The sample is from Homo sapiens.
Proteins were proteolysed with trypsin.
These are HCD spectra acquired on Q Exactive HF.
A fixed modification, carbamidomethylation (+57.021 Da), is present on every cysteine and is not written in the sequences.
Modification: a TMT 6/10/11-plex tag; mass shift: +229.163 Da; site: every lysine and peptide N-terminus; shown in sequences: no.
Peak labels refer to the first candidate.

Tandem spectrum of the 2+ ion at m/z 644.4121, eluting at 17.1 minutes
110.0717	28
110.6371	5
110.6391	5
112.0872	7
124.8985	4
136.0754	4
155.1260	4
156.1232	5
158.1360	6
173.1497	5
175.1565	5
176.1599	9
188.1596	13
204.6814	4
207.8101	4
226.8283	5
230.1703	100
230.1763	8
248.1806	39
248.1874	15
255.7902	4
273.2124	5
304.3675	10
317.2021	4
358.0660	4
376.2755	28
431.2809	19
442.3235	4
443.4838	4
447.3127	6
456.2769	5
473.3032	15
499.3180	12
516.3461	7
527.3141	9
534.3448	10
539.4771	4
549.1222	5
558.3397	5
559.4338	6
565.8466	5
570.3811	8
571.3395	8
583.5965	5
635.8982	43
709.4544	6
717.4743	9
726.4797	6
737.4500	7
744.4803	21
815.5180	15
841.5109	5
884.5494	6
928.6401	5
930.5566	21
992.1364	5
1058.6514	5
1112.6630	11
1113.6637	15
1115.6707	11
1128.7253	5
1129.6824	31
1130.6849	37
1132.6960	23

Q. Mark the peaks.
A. {"y1 +K": 376.2755, "y2 +A": 447.3127, "y3 +S": 534.3448, "y5 +PI": 744.4803, "y6 +A": 815.5180, "b1 +S": 317.2021, "b2 +R": 473.3032, "b6": 841.5109, "b2-NH3": 456.2769, "b3-NH3": 527.3141, "b5-NH3": 737.4500, "a3": 516.3461, "p-NH3²⁺": 635.8982, "immonium R-NH3": 112.0872, "tag ion": 230.1703}

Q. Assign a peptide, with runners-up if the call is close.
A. SRAPISAK (prob. 98%)

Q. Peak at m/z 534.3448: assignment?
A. m/z 534.3448, ion y3, the last 3 residues (SAK), charge 1+.

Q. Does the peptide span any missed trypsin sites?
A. The number of missed sites is 1: after R2.